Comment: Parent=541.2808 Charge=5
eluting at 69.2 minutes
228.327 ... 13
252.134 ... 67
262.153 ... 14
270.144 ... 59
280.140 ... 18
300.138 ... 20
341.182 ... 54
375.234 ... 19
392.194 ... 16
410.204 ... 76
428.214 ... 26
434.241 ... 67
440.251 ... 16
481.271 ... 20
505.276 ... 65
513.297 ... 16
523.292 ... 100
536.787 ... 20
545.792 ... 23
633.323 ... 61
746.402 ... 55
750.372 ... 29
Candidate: AAHYLDFERPIADLESKIEELSR
ID confidence: probable, 90%
Modifications: none
Theoretical neutral mass: 2701.3711 Da
Error: -1.3 ppm
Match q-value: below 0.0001
Protein's organism: Caulobacter vibrioides
Neutral mass: 2701.368 Da
Residues the ladder does not order: A1-H3, Y4-D13, S16-K17, S22-R23
What each peak is:
m/z 262.153: y2
m/z 280.140: b3
m/z 375.234: y3
m/z 481.271: y8^2
m/z 536.787: y9-18^2
m/z 545.792: y9^2
m/z 633.323: y5
m/z 746.402: y6
m/z 750.372: b13^2

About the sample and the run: The origin of the sample is Caulobacter vibrioides. The sample: strain: NA1000 derivative; material: cells; extract: anti-FLAG co-immunoprecipitation after formaldehyde crosslinking. The enzyme used for digestion was trypsin. These are HCD spectra acquired on Q Exactive Plus.